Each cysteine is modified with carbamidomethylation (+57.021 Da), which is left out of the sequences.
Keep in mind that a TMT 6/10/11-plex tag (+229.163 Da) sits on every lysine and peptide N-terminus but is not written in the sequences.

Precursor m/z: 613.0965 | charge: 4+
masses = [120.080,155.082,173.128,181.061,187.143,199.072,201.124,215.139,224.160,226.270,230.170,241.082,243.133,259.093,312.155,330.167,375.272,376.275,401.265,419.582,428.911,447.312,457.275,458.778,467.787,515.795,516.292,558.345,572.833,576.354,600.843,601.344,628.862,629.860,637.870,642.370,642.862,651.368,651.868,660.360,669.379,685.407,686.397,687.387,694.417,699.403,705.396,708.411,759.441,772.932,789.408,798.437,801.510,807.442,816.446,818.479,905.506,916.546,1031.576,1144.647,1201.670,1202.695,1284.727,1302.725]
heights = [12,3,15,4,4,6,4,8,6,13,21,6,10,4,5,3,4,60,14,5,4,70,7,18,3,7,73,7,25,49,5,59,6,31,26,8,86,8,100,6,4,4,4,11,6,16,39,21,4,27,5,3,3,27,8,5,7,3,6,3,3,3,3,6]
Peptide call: KVDDDLGTIESLEEAK
Match confidence: almost certain
Molecular formula: C98[13C]12H184N21[15N]3O37
Theoretical neutral mass: 2448.3568 Da
Precursor mass error: +0.0 ppm
Matched intensity: 81%
Bond coverage: 13 of 15
Source protein: Myosin-10 (MYH10, P35580)
Protein positions: 1379-1394
Precursor neutral mass: 2448.357 Da
Order not fixed by the main ion series: K1-D3
Fragment annotation: 173.128 -> internal-SL-28; 187.143 -> internal-TI-28; 201.124 -> internal-SL; 215.139 -> internal-TI; 224.160 -> y2^2+; 230.170 -> cleaved tag; 241.082 -> internal-EE-18; 243.133 -> internal-IE; 259.093 -> internal-EE; 312.155 -> internal-IES-18; 330.167 -> internal-IES; 376.275 -> y1; 401.265 -> b3^2+; 447.312 -> y2; 458.778 -> b4^2+; 516.292 -> b5^2+; 558.345 -> y3-18; 572.833 -> b6^2+; 576.354 -> y3; 601.344 -> b7^2+; 642.862 -> b8-18^2+; 651.868 -> b8^2+; 687.387 -> y4-18; 699.403 -> b9-18^2+; 705.396 -> y4; 708.411 -> b9^2+; 772.932 -> b10^2+; 807.442 -> b11-18^2+; 816.446 -> b11^2+; 818.479 -> y5; 905.506 -> y6; 916.546 -> b4; 1031.576 -> b5; 1201.670 -> b7; 1284.727 -> b8-18; 1302.725 -> b8

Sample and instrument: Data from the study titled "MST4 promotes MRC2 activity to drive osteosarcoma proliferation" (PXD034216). The sample derives from Homo sapiens. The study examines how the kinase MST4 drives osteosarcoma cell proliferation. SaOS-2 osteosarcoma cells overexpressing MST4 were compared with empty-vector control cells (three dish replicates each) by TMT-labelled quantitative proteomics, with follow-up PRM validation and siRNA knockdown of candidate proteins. Proteins were subjected to digestion with trypsin. For these measurements the instrument was Orbitrap Fusion and fragmentation was done by HCD.